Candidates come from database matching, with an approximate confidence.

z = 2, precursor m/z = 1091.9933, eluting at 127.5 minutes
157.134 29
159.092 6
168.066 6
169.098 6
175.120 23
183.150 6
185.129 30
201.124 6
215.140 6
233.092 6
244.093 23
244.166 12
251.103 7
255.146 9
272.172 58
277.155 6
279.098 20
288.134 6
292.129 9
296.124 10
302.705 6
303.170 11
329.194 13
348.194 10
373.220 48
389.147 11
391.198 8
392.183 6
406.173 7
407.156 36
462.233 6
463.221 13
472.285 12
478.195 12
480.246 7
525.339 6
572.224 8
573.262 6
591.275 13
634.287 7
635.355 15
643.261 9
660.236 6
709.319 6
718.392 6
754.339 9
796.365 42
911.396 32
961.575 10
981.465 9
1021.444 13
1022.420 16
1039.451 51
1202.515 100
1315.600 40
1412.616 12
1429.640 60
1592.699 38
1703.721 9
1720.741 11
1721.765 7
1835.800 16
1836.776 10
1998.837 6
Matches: none found
Measured neutral mass: 2181.972 Da

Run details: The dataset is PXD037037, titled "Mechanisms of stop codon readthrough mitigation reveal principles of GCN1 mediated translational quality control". The study's record names Caenorhabditis elegans and Homo sapiens. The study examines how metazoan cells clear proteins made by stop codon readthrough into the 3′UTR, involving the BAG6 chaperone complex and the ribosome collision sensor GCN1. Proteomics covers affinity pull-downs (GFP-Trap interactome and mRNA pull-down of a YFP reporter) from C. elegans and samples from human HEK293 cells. Enzyme: trypsin. Run on Q Exactive HF, fragmented with HCD.